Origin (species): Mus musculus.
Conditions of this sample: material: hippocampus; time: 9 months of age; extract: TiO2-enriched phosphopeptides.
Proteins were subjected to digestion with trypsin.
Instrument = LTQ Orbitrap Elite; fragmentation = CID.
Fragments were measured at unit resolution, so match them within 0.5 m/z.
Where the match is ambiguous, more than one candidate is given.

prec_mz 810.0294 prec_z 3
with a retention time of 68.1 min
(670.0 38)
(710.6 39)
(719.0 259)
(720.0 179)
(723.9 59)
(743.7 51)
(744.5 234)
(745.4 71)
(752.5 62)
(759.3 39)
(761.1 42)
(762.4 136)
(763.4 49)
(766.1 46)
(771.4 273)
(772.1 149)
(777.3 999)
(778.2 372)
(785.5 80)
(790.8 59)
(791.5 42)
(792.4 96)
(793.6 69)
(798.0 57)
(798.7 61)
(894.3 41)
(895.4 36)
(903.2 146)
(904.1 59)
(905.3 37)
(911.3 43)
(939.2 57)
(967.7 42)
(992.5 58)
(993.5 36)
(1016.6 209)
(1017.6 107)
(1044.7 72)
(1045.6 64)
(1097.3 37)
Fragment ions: 719.0 y12++, 723.9 b13++, 744.5 y6+, 745.4 y6+ 13C, 762.4 y13++, 777.3 p-H3PO4+++, 792.4 b7+, 992.5 b9+, 993.5 b9+ 13C, 1016.6 y18++
Leading candidate: SKT[+79.9663]PPSNLSPIEDAS[+79.9663]PTEELR (low); else S[+79.9663]KTPPSNLSPIEDAS[+79.9663]PTEELR (very low); else SKTPPS[+79.9663]NLSPIEDAS[+79.9663]PTEELR (very low)
The peaks do not settle the modification site.
Protein: Protein bassoon (Bsn, O88737)
Protein positions: 1100-1120
Protein's organism: Mus musculus